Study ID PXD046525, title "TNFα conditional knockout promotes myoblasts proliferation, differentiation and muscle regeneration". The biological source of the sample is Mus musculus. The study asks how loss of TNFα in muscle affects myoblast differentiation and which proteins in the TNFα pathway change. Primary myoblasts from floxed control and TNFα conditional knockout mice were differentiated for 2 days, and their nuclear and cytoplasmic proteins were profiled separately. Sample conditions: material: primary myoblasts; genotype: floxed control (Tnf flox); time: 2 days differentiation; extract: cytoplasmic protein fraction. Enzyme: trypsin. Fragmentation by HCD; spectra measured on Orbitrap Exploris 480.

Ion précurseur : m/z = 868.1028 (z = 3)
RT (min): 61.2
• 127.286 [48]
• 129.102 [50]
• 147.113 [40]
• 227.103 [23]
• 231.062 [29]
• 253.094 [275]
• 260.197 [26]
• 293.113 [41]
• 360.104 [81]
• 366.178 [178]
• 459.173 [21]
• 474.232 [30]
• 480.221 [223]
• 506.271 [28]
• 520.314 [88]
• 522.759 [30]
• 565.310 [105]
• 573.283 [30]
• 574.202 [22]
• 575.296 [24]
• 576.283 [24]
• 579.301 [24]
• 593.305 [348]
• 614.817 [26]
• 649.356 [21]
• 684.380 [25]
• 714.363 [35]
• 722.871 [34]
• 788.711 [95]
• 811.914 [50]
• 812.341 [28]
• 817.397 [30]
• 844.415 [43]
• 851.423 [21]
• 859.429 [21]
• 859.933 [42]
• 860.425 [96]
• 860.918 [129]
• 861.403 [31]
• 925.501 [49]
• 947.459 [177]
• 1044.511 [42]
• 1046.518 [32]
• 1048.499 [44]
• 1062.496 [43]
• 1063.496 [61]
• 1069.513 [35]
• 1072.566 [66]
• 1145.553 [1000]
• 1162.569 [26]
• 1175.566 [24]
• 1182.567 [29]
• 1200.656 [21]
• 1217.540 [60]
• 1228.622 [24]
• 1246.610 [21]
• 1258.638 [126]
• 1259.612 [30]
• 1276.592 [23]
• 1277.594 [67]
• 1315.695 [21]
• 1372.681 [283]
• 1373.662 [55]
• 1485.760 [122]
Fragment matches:
- 947.459: y8
- 474.232: y8^2
- 1046.518: y9
- 1175.566: y10
- 1246.610: y11
- 844.415: b11
- 1044.511: b13
- 1228.622: b15
- 714.363: y13-18^2
Assignment: GPAPAGGPAPAEALAQAEVPAQYPSER
Confidence: probable, 90%
Alternatives: none in contention
Molecular formula: C114H176N32O38 | Error: +1.6 ppm | Share of listed intensity explained: 9% | Backbone bonds with an ion: 7 of 26 | From protein: Nischarin (Nisch, Q80TM9) | Protein's organism: Mus musculus | Measured neutral mass: 2601.287 Da | Order not shown by the fragments: G1-A11, E12-A13, L14-A15, P20-R27
Likely also present: YEEDKFYLEPYLK, charge 2, m/z 868.93; its peaks: y1 147.113, y2 260.197, b2 293.113, y4 520.314, y5 649.356, b6 812.341, y7 925.501, y8 1072.566, y9 1200.656, b9 1217.540, y10 1315.695